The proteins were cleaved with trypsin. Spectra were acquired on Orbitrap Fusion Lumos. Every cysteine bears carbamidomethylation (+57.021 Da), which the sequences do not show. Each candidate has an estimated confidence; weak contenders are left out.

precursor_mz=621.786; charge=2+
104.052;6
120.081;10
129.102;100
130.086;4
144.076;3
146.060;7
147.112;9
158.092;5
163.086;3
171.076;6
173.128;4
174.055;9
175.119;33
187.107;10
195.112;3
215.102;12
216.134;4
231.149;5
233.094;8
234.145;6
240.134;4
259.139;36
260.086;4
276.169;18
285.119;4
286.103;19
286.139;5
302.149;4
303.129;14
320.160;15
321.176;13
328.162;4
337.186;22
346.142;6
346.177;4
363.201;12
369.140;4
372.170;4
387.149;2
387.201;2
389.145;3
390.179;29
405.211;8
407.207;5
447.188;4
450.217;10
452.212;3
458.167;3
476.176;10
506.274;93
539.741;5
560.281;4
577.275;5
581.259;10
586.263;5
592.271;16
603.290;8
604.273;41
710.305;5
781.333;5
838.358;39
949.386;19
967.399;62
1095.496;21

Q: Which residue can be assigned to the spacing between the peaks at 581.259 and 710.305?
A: The gap comes to 129.046. The residue that fits is glutamate (E), residue mass 129.043.

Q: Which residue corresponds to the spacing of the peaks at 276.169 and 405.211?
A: A gap of 129.042 fits glutamate (E), residue mass 129.043.

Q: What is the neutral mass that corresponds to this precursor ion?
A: The calculation (m/z − 1.00728) × 2 returns 1241.557 Da.

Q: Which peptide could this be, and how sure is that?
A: FKEGAEMESSK (confidence 0.99)

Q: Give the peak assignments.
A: 147.112 [y1] | 234.145 [y2] | 321.176 [y3] | 450.217 [y4] | 581.259 [y5] | 710.305 [y6] | 781.333 [y7] | 838.358 [y8] | 967.399 [y9] | 1095.496 [y10] | 276.169 [b2] | 405.211 [b3] | 129.102 [y1-H2O] | 130.086 [y1-NH3] | 216.134 [y2-H2O] | 949.386 [y9-H2O] | 539.741 [y10-NH3++] | 259.139 [b2-NH3] | 387.201 [b3-H2O] | 387.149 [internal-EGAE] | 389.145 [internal-GAEM] | 104.052 [imm M] | 120.081 [imm F]

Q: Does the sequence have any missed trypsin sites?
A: 1, after K2.

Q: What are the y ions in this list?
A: y1, y2, y3, y4, y5, y6, y7, y8, y9 and y10.

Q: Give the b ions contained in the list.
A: b2 and b3.